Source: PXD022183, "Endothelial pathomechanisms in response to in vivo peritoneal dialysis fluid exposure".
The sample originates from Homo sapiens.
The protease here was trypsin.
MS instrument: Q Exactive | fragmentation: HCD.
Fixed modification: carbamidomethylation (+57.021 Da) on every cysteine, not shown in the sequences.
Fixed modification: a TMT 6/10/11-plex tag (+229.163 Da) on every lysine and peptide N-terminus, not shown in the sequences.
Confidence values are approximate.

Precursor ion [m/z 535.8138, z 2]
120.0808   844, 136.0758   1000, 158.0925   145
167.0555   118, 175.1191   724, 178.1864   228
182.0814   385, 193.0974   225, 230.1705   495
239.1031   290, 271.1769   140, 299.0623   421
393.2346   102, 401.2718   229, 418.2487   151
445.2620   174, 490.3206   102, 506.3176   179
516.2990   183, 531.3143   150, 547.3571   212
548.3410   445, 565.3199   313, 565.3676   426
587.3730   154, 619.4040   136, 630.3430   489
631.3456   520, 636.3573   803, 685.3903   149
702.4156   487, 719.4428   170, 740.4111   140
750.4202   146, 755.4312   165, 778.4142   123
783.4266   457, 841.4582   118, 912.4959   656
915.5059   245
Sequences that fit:
1. TSFAFLR: confident, 99%
Modifications: only the fixed ones
Monoisotopic mass: 1069.6123 Da
Bond coverage: 6 of 6
Protein: [Pyruvate dehydrogenase (acetyl-transferring)] kinase isozyme 4, mitochondrial (PDK4, Q16654)
Protein positions: 52-58
Protein's organism: Homo sapiens
Precursor neutral mass: 1069.613 Da
Order not fixed by the main ion series: none
Peaks accounted for: 120.08 = imm. F, 636.36 = b4, 175.12 = y1, 230.17 = intact tag, 783.43 = b5, 565.32 = b3, 755.43 = a5, 418.25 = b2, 158.09 = y1-NH3, 271.18 = y2-NH3, 740.41 = y6